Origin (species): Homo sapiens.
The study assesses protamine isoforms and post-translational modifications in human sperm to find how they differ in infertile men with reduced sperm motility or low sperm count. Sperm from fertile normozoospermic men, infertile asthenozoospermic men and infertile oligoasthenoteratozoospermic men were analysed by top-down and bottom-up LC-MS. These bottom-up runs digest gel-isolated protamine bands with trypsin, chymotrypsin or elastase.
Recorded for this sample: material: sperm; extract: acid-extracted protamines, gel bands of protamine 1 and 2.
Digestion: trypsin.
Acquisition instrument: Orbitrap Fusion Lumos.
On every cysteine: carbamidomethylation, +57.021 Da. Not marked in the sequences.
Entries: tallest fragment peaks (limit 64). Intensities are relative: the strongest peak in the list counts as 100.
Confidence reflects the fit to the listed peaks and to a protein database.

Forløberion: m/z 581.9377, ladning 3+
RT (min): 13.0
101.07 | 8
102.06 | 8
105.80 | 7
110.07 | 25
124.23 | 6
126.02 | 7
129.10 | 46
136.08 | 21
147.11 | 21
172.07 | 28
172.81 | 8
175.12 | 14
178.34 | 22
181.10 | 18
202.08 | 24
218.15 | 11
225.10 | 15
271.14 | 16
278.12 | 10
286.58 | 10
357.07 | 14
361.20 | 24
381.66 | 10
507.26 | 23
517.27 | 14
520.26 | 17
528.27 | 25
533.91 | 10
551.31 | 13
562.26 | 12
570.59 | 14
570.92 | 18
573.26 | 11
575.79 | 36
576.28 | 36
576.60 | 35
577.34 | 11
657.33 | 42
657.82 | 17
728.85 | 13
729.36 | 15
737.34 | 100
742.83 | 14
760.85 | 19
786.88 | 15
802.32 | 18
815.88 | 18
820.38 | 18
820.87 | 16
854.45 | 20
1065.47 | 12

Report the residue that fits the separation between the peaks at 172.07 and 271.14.
The interval measures 99.07 and matches valine (V), residue mass 99.07.

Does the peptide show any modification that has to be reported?
No, none to report.

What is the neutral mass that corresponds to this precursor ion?
Multiplying (m/z − 1.00728) by 3 gives a neutral mass of 1742.791 Da.

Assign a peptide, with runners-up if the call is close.
- NGVCYHQRPDENVR 99%

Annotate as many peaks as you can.
imm. Q at 101.07 | imm. E at 102.06 | imm. H at 110.07 | imm. Y at 136.08 | b2+ at 172.07 | y1+ at 175.12 | b3+ at 271.14 | y8++ at 507.26 | y4+ at 517.27 | y9++ at 575.79 | y10++ at 657.33 | y6+ at 729.36 | y11++ at 737.34 | y12++ at 786.88

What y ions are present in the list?
y1, y4, y6, y8, y9, y10, y11 and y12.

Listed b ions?
b2 and b3.

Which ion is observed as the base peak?
The ion at m/z 737.34 is y11++, corresponding to the last 11 residues (CYHQRPDENVR), charge 2+.

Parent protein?
Transmembrane protein 190 (TMEM190, Q8WZ59), residues 64 to 77.